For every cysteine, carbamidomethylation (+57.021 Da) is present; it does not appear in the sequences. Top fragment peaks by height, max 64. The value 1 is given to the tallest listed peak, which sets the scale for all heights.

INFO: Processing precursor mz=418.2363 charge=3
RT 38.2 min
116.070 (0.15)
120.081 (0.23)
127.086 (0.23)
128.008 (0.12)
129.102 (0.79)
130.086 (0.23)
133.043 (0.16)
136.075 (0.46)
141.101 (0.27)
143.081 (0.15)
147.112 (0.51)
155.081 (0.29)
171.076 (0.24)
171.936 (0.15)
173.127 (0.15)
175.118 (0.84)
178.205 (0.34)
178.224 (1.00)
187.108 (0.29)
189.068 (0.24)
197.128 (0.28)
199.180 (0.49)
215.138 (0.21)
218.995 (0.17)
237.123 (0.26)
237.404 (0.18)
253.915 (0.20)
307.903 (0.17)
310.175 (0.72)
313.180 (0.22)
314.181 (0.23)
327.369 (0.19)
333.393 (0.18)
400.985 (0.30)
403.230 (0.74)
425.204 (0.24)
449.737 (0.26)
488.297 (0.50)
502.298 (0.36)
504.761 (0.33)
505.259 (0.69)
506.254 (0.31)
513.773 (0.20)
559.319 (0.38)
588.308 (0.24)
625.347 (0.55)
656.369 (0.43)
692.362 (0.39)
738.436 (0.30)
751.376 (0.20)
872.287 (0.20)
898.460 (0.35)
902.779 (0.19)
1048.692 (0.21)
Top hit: LLQCLHAK(gg)R (confidence 0.99)
Modifications: a diglycine remnant of ubiquitin on K8; Formula: C53H93N19O14S; Monoisotopic mass: 1251.6870 Da; Share of listed intensity explained: 26%; Protein: Nuclear pore complex protein Nup205 (NUP205, Q92621); Protein positions: 1272-1280
Assigned peaks:
116.070 (0.15) <?>
120.081 (0.23) <?>
127.086 (0.23) <?>
128.008 (0.12) <?>
129.102 (0.79) <?>
130.086 (0.23) <?>
133.043 (0.16) <imm(C(cam))>
136.075 (0.46) <?>
141.101 (0.27) <?>
143.081 (0.15) <?>
147.112 (0.51) <?>
155.081 (0.29) <?>
171.076 (0.24) <?>
171.936 (0.15) <?>
173.127 (0.15) <?>
175.118 (0.84) <y1>
178.205 (0.34) <?>
178.224 (1.00) <?>
187.108 (0.29) <?>
189.068 (0.24) <?>
197.128 (0.28) <?>
199.180 (0.49) <a2>
215.138 (0.21) <?>
218.995 (0.17) <?>
237.123 (0.26) <?>
237.404 (0.18) <?>
253.915 (0.20) <?>
307.903 (0.17) <?>
310.175 (0.72) <?>
313.180 (0.22) <y4^2+>
314.181 (0.23) <?>
327.369 (0.19) <?>
333.393 (0.18) <?>
400.985 (0.30) <?>
403.230 (0.74) <?>
425.204 (0.24) <?>
449.737 (0.26) <y6^2+>
488.297 (0.50) <y3>
502.298 (0.36) <?>
504.761 (0.33) <?>
505.259 (0.69) <y7-NH3^2+>
506.254 (0.31) <?>
513.773 (0.20) <y7^2+>
559.319 (0.38) <?>
588.308 (0.24) <?>
625.347 (0.55) <y4>
656.369 (0.43) <?>
692.362 (0.39) <?>
738.436 (0.30) <y5>
751.376 (0.20) <?>
872.287 (0.20) <?>
898.460 (0.35) <y6>
902.779 (0.19) <?>
1048.692 (0.21) <?>

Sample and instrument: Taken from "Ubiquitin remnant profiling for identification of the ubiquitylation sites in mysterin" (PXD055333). The sample analysed here came from Homo sapiens. Sample details: strain: HEK293T; material: cells; genotype: mysterin RING finger mutant (H4014N) overexpression; extract: K-ε-GG ubiquitin remnant peptide enrichment. Proteins were cut into peptides with trypsin. Tandem mass spectra were obtained on Orbitrap Fusion Lumos by means of HCD fragmentation.